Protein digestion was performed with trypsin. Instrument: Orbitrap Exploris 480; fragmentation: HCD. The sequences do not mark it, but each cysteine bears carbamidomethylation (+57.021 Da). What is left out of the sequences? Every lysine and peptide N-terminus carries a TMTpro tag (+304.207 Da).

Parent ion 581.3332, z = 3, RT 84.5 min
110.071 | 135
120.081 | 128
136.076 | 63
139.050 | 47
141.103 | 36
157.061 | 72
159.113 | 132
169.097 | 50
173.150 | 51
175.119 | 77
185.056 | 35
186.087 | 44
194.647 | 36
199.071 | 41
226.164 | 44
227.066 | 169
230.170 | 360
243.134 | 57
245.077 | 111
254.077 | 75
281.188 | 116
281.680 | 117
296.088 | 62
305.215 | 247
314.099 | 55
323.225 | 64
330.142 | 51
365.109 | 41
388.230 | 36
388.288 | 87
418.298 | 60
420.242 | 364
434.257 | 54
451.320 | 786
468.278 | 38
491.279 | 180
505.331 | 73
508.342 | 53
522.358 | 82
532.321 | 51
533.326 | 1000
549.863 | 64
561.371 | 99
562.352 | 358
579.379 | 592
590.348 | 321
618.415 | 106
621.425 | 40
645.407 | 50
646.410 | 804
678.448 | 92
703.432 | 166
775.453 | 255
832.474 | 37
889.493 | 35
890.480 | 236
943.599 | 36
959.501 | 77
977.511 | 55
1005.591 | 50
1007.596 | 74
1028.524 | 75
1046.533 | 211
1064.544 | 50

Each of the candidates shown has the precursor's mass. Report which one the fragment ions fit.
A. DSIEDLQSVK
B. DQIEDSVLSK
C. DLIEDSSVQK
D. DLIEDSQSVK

C fits best. Matching b and y ions: 4 for A, 3 for B, 11 for C and 8 for D.

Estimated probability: 99%
Peaks accounted for: b2+ (533.326); b3+ (646.410); y1+ (451.320); y2+ (579.379); b1+ (420.242); y2-NH3+ (562.352); b4+ (775.453); cleaved tag (305.215); b5+ (890.480); b7-H2O+ (1046.533); int. ED-H2O (227.066); y2-NH3++ (281.680); int. ED (245.077); a3+ (618.415); y2-H2O+ (561.371); y3+ (678.448); b6-H2O+ (959.501); a2+ (505.331); int. IE (243.134); b6+ (977.511); b7+ (1064.544); y1++ (226.164)